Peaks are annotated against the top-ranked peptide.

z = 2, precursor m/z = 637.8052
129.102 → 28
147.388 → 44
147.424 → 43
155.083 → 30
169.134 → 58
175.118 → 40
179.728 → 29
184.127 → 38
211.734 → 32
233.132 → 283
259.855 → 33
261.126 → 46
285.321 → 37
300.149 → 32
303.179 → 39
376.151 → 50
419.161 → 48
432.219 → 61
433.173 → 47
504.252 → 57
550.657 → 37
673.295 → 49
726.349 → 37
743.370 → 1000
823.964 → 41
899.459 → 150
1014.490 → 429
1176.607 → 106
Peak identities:
ion	m/z
y1	175.12
y2	303.18
y3	432.22
y6	743.37
y8	899.46
y9	1014.49
b2	261.13
b3	376.15
b4	433.17
y6-NH3	726.35
a2	233.13
Sequences that fit:
1. M[Oxidation]IDGVPVDEQR, firm
PTMs: oxidation on M1
Elemental formula: C52H87N15O20S
Calculated monoisotopic mass: 1273.5973 Da
Mass error: -1.1 ppm
Matched intensity: 75%
Protein's organism: Trichoplusia ni
Order not shown by the fragments: M1-I2, P6-D8

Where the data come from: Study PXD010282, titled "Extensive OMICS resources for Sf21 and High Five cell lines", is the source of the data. The study covers Spodoptera frugiperda and Trichoplusia ni. The digest was prepared with trypsin. Processing: isotope clusters collapsed and converted to charge 1; other peaks left as measured.